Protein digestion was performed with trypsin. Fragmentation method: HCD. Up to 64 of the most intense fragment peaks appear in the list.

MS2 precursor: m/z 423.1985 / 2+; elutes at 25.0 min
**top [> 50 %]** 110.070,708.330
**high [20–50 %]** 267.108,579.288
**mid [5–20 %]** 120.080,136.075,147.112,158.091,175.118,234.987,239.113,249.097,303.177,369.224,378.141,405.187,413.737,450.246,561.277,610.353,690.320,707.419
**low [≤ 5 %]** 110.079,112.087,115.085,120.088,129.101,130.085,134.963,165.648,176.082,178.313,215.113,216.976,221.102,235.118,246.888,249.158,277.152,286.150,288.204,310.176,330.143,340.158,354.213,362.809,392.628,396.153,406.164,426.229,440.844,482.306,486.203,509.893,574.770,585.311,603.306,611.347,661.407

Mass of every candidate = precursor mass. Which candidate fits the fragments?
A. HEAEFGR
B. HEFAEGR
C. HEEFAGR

HEEFAGR, option C.

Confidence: near certain, 99%
Annotation: {"175.118": "y(1)", "303.177": "y(3)", "450.246": "y(4)", "579.288": "y(5)", "708.330": "y(6)", "267.108": "b(2)", "396.153": "b(3)", "158.091": "y(1)-NH3", "215.113": "y(2)-NH3", "286.150": "y(3)-NH3", "561.277": "y(5)-H2O", "690.320": "y(6)-H2O", "249.097": "b(2)-H2O", "378.141": "b(3)-H2O", "239.113": "a(2)", "406.164": "int. EEF", "110.070": "Imm-H", "112.087": "Imm-R-NH3", "120.080": "Imm-F"}